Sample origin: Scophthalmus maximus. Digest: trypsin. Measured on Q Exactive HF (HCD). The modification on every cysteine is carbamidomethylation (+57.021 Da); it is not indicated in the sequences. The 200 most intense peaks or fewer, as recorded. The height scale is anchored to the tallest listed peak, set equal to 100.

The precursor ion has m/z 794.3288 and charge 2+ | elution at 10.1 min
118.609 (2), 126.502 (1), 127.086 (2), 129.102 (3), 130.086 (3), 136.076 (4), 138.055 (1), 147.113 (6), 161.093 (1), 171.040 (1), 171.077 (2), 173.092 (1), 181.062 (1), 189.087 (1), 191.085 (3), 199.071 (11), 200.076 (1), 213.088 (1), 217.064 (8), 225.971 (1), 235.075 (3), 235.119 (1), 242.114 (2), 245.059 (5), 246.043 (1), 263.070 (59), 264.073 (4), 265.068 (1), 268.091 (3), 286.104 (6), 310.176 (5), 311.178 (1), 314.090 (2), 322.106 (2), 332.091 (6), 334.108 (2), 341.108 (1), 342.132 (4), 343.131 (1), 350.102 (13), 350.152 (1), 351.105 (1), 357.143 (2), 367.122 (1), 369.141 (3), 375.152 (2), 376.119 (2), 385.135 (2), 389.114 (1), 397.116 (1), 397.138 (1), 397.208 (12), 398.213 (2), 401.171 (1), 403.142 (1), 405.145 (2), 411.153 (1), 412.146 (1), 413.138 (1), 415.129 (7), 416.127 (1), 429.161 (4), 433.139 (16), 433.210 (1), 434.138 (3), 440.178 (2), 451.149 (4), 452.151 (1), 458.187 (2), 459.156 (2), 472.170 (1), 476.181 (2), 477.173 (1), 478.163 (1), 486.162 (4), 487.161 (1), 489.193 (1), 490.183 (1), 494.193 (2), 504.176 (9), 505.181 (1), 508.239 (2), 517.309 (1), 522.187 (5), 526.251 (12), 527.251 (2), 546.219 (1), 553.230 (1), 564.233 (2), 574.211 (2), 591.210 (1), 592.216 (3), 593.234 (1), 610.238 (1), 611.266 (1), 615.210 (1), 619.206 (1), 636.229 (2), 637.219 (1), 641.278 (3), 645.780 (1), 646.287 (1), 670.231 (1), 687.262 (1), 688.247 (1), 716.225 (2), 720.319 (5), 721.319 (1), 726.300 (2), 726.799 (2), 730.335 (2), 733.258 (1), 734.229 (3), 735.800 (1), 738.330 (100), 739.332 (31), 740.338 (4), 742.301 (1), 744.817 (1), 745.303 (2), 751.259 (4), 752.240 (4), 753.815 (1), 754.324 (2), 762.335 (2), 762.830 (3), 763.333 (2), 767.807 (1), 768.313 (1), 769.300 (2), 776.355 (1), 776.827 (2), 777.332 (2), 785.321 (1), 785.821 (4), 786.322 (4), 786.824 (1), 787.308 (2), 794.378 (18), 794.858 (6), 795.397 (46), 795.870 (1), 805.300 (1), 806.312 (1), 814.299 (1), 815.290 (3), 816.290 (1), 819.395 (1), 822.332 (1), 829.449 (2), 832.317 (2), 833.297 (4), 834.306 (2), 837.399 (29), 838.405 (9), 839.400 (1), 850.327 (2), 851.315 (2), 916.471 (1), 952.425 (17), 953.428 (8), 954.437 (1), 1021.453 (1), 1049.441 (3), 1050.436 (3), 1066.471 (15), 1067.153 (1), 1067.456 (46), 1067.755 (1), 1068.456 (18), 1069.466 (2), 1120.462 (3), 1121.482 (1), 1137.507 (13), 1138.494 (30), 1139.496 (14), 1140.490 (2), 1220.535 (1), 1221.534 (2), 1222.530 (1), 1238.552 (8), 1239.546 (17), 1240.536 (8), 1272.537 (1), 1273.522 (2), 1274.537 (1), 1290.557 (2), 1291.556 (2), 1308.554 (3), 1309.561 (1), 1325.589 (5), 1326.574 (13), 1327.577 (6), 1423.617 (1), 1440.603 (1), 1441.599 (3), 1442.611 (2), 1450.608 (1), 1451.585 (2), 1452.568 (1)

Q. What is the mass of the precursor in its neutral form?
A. 1586.643 Da [(m/z − 1.00728) × 2].

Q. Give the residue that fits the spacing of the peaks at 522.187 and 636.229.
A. Gap: 114.042 | Match: asparagine (N) | Residue mass: 114.043

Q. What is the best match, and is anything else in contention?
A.
  M(+15.99)DSTANDVPDESYK | 99%

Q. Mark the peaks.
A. y1-H2O = 129.102, y1-NH3 = 130.086, imm(Y) = 136.076, y1 = 147.113, ST-CO internal = 161.093, ST-H2O internal = 171.077, TA internal = 173.092, ST internal = 189.087, b2-CH4SO = 199.071, b2-CH4SO M+1 = 200.076, PD internal = 213.088, a2 = 235.075, b2-H2O = 245.059, b2 = 263.070, b2 M+1 = 264.073, b3-CH4SO = 286.104, y2 = 310.176, y2 M+1 = 311.178, a3 = 322.106, b3-H2O = 332.091, PDE internal = 342.132, b3 = 350.102, b3 M+1 = 351.105, DSTA internal = 375.152, y3 = 397.208, y3 M+1 = 398.213, PDES internal = 429.161, b4-H2O = 433.139, b4-H2O M+1 = 434.138, b4 = 451.149, b4 M+1 = 452.151, b5-CH4SO = 458.187, a5 = 494.193, b5-H2O = 504.176, b5-H2O M+1 = 505.181, y4-H2O = 508.239, b5 = 522.187, y4 = 526.251, y4 M+1 = 527.251, y11-NH3 2+ = 611.266, b6-NH3 = 619.206, b6 = 636.229, y5 = 641.278, b7-CH4SO = 687.262, y6-H2O = 720.319, y6-H2O M+1 = 721.319, b7-NH3 = 734.229, y6 = 738.330, y6 M+1 = 739.332, y6 M+2 = 740.338, b7 = 751.259, prec-H2O 2+ = 785.321, prec-NH3 2+ = 785.821, b8-CH4SO = 786.322, y7-H2O = 819.395, a8 = 822.332, b8-H2O = 832.317, b8-NH3 = 833.297, b8-NH3 M+1 = 834.306, y7 = 837.399, y7 M+1 = 838.405, b8 = 850.327, y8 = 952.425, y8 M+1 = 953.428, y8 M+2 = 954.437, y9-NH3 = 1049.441, y9-NH3 M+1 = 1050.436, y9 = 1066.471, y10 = 1137.507, y11-H2O = 1220.535, y11-NH3 = 1221.534, y11-NH3 M+1 = 1222.530, y11 = 1238.552, y12-NH3 = 1308.554, y12-NH3 M+1 = 1309.561, y12 = 1325.589, y13 = 1440.603

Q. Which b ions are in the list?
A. b2, b3, b4, b5, b6, b7 and b8.

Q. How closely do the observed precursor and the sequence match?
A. That is an error of +1.5 ppm, since the calculated m/z is 794.3276.

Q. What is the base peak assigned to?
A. The ion observed at m/z 738.330 is y6. It represents the last 6 residues (PDESYK), charge 1+.